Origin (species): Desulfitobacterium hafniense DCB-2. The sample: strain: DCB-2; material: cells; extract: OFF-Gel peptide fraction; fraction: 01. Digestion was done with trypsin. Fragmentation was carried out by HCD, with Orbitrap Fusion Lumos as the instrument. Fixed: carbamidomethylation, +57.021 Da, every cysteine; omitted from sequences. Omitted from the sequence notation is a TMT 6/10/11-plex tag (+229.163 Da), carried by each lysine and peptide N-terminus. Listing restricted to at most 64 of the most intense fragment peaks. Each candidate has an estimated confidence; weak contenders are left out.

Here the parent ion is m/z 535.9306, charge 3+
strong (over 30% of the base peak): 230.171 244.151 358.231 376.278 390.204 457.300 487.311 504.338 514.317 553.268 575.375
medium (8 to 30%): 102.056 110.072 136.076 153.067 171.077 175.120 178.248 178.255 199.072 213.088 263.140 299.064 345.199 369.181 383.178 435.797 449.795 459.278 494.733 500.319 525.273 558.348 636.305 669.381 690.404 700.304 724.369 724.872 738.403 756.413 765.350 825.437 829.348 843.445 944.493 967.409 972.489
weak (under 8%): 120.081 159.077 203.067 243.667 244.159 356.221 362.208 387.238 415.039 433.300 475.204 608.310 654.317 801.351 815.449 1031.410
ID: CYM[Oxidation]ESDAQK
Match confidence: very high
Calculated monoisotopic mass: 1604.7580 Da; Precursor error: +7.4 ppm; Share of listed intensity explained: 48%; Backbone bonds with an ion: 8 of 8; Source protein: Mycofactocin maturase MftC (Dhaf_3352, B8G2M0); Position in protein: 54-62; Neutral mass: 1604.770 Da
Annotation:
mz,ion
376.278,y1
504.338,y2
575.375,y3
690.404,y4
390.204,b1
553.268,b2
700.304,b3
829.348,b4
1031.410,b6
487.311,y2-NH3
244.159,y2-NH3²⁺
558.348,y3-NH3
636.305,b3-CH4SO
765.350,b4-CH4SO
967.409,b6-CH4SO
362.208,a1
525.273,a2
801.351,a4
102.056,imm(E)
136.076,imm(Y)
230.171,intact tag